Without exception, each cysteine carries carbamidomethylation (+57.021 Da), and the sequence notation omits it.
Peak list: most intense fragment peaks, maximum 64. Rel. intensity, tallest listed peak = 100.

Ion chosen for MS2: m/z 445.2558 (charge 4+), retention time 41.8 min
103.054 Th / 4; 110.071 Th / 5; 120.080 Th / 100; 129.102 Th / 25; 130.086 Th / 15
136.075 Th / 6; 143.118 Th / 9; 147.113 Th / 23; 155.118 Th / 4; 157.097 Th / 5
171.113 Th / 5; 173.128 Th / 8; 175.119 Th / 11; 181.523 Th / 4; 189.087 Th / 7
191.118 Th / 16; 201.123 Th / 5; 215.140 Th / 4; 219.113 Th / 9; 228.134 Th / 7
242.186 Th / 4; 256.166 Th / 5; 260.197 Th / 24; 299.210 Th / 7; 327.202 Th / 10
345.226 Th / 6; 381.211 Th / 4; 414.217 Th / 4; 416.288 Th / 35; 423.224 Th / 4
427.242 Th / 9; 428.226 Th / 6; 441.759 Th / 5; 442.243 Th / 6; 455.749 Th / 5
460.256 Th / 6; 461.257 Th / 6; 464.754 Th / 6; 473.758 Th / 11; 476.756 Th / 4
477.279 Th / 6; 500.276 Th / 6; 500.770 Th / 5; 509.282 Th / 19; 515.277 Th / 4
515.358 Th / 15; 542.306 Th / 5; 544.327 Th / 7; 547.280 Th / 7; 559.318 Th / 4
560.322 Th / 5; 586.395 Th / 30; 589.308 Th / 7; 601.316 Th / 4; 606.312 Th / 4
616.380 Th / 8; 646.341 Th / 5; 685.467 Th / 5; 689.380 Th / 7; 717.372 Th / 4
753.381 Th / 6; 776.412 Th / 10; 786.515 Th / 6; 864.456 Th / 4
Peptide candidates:
* FAVRDM(ox)KQTVAVGVIK (0.99)
Modifications: oxidation on M6; Monoisotopic mass: 1776.9920 Da; Mass error: +1.2 ppm; Cleavages seen: 10 of 15; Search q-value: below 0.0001; From protein: Elongation factor 1-alpha (TGME49_286420, A0A125YKL3); Residues: 410-425; Taxon: Toxoplasma gondii; Residues the ladder does not order: F1-A2, V3-D5, M6-K7, G13-V14
Peaks accounted for:
103.054 Th / 4 <?>; 110.071 Th / 5 <?>; 120.080 Th / 100 <Imm-F>; 129.102 Th / 25 <y1-H2O>; 130.086 Th / 15 <y1-NH3>
136.075 Th / 6 <?>; 143.118 Th / 9 <int AV-CO>; 147.113 Th / 23 <y1>; 155.118 Th / 4 <?>; 157.097 Th / 5 <int VG>
171.113 Th / 5 <int AV>; 173.128 Th / 8 <int TV-CO>; 175.119 Th / 11 <?>; 181.523 Th / 4 <?>; 189.087 Th / 7 <?>
191.118 Th / 16 <a2>; 201.123 Th / 5 <int TV>; 215.140 Th / 4 <?>; 219.113 Th / 9 <b2>; 228.134 Th / 7 <int AVG>
242.186 Th / 4 <y2-H2O>; 256.166 Th / 5 <int VGV>; 260.197 Th / 24 <y2>; 299.210 Th / 7 <?>; 327.202 Th / 10 <int VAVG>
345.226 Th / 6 <?>; 381.211 Th / 4 <?>; 414.217 Th / 4 <?>; 416.288 Th / 35 <y4>; 423.224 Th / 4 <?>
427.242 Th / 9 <?>; 428.226 Th / 6 <?>; 441.759 Th / 5 <?>; 442.243 Th / 6 <int AVRD>; 455.749 Th / 5 <?>
460.256 Th / 6 <?>; 461.257 Th / 6 <?>; 464.754 Th / 6 <?>; 473.758 Th / 11 <?>; 476.756 Th / 4 <?>
477.279 Th / 6 <?>; 500.276 Th / 6 <?>; 500.770 Th / 5 <?>; 509.282 Th / 19 <?>; 515.277 Th / 4 <?>
515.358 Th / 15 <y5>; 542.306 Th / 5 <?>; 544.327 Th / 7 <?>; 547.280 Th / 7 <b9++>; 559.318 Th / 4 <?>
560.322 Th / 5 <?>; 586.395 Th / 30 <y6>; 589.308 Th / 7 <b5>; 601.316 Th / 4 <?>; 606.312 Th / 4 <?>
616.380 Th / 8 <?>; 646.341 Th / 5 <?>; 685.467 Th / 5 <y7>; 689.380 Th / 7 <?>; 717.372 Th / 4 <?>
753.381 Th / 6 <?>; 776.412 Th / 10 <?>; 786.515 Th / 6 <y8>; 864.456 Th / 4 <b7>

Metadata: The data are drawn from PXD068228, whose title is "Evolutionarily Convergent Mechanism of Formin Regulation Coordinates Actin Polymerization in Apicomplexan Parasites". Taxon: Toxoplasma gondii ME49. Conditions of this sample: strain: ME49; extract: in-gel tryptic digest. Digested with trypsin. Spectra from Orbitrap Eclipse.